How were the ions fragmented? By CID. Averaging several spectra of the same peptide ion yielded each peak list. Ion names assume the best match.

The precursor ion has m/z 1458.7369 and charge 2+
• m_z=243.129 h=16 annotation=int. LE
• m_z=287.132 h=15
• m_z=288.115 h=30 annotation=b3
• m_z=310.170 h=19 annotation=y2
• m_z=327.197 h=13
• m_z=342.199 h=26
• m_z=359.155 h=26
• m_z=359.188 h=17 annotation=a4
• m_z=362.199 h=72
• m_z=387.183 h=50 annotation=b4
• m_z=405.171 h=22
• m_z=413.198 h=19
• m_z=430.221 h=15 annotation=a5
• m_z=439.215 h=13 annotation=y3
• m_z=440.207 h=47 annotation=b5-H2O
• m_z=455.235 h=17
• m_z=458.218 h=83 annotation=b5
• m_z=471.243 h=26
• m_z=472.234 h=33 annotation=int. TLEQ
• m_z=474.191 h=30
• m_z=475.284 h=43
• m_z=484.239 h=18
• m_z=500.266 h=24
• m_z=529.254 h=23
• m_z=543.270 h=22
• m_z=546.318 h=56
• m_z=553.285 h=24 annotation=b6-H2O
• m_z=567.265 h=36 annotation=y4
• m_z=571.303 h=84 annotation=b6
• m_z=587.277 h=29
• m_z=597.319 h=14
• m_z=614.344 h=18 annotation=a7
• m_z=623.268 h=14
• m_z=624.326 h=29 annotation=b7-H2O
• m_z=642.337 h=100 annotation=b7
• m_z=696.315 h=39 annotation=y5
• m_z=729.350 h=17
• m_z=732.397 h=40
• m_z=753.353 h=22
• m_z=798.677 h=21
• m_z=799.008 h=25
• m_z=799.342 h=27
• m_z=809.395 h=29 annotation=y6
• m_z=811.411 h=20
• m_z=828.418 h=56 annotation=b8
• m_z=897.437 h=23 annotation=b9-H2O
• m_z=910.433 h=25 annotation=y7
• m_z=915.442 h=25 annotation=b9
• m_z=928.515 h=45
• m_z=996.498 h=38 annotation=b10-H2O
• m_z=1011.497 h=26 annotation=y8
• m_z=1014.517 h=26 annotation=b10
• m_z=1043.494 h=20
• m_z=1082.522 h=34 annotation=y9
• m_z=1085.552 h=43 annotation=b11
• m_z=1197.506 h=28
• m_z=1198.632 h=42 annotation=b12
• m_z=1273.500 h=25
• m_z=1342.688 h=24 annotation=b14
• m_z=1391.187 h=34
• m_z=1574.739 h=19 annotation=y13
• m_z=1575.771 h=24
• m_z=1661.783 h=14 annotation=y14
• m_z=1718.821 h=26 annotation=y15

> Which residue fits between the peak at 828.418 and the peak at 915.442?
Gap of 87.024 observed, consistent with residue mass 87.032 for serine (S).

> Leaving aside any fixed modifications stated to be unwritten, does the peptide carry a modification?
The answer is no.

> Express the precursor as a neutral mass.
A neutral mass of 2915.459 Da follows from (m/z − 1.00728) × 2.

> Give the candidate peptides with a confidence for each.
ATDVALAWSVALGSPFTFATTLEQEYK
Chance of being right: 0.99
Other candidates: none

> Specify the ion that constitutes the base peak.
The ion at m/z 642.337 is b7, corresponding to the first 7 residues (ATDVALA), charge 1+.